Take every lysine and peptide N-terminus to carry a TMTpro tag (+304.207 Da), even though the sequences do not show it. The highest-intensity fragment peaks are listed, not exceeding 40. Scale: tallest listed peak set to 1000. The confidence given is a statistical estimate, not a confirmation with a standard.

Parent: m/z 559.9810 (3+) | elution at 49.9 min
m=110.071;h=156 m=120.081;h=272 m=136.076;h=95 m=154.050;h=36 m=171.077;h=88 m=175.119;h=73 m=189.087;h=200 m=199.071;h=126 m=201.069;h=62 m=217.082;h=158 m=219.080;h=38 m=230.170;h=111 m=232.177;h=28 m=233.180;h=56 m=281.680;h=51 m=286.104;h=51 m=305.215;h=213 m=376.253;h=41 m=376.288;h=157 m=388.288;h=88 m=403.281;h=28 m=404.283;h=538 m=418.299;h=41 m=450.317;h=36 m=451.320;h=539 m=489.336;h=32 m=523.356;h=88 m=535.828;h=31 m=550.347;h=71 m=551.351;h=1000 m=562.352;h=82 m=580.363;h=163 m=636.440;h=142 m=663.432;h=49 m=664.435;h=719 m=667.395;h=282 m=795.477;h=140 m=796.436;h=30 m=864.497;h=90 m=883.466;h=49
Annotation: {"y1": 451.320, "y2": 580.363, "y3": 667.395, "y4": 796.436, "y5": 883.466, "b1": 404.283, "b2": 551.351, "b3": 664.435, "b4": 795.477, "y2-18": 562.352, "y2-18^2": 281.680, "b5-18": 864.497, "a1": 376.288, "a2": 523.356, "a3": 636.440, "internal SE-28": 189.087, "internal SE-18": 199.071, "internal MS-18": 201.069, "internal SE": 217.082, "internal MS": 219.080, "imm. F": 120.081, "intact tag": 305.215}
Peptide candidates:
- VFLMSESEK (0.99)
Modifications: only the fixed ones; Monoisotopic mass: 1676.9304 Da; Error: -5.5 ppm; Intensity explained: 82%; Cleavages seen: 8 of 8; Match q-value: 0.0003; From protein: Probable ATP-dependent RNA helicase DDX23 (DDX23, Q9BUQ8); Species: Homo sapiens; Measured neutral mass: 1676.921 Da

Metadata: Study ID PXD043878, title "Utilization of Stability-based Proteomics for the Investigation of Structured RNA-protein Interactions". Sample origin: Homo sapiens. Conditions of this sample: strain: LNCaP; material: nuclear lysate. Digestion: trypsin. Tandem mass spectra were obtained on Orbitrap Exploris 480 by means of HCD fragmentation.